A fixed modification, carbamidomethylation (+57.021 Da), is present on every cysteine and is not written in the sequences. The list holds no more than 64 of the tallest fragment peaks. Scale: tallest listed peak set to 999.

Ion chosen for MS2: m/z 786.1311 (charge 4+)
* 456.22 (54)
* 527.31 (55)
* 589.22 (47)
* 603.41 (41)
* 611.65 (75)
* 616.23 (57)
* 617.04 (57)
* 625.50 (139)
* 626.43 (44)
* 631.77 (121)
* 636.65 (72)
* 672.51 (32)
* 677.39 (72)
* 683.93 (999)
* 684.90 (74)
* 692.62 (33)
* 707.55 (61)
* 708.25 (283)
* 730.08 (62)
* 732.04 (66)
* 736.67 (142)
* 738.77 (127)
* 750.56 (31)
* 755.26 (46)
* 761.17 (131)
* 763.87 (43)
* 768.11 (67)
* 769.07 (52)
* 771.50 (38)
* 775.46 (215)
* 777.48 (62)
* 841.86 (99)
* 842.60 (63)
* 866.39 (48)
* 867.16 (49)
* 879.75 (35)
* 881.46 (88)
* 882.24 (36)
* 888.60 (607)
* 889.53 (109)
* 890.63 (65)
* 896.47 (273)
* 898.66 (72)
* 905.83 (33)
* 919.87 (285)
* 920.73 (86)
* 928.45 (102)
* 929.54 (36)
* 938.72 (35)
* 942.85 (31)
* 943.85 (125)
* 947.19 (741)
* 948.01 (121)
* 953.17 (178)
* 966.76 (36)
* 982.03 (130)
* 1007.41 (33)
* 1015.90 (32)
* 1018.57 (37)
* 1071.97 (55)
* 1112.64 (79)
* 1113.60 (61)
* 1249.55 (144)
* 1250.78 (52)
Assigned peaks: 456.22: y4; 683.93: y11++; 841.86: y14++; 898.66: y15++; 947.19: y16++; 631.77: y16+++; 738.77: y19+++; 943.85: y24+++; 982.03: y25+++; 928.45: b8; 1112.64: b10; 1249.55: b11; 625.50: b11++; 888.60: b16++; 896.47: b23+++; 919.87: b24+++; 953.17: b25+++; 929.54: b8 M+1; 1113.60: b10 M+1
Leading candidate: TPDGEFR(+10)DIAHPINSDMR(+10)QEIQDAVMK(+8) - 99%
Modified residues: a heavy SILAC label on R7, a heavy SILAC label on R18 and a heavy SILAC label on K27
Elemental formula: C113[13C]18H209N29[15N]10O45S2
Error: -1.9 ppm
Share of listed intensity explained: 59%
Bonds covered: 11 of 26
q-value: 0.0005
Source protein: Putative septation protein SpoVG (spoVG, A6QEF1)
Location: 52-78
Precursor neutral mass: 3140.495 Da
Order not shown by the fragments: T1-P2, G4-D8, I9-A10, N14-D16, M17-D23, M26-K27

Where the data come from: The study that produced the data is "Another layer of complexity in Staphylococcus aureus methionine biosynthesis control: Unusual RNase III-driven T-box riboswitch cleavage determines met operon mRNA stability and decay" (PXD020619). The sample was obtained from Staphylococcus aureus subsp. aureus str. Newman. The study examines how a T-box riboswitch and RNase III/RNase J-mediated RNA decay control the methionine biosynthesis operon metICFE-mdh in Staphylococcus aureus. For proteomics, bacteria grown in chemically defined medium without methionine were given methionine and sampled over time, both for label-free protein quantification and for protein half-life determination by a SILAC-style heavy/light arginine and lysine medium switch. The peptides result from digestion with trypsin. For these spectra the fragmentation method was CID. The fragment scans are low resolution (about ±0.5 m/z).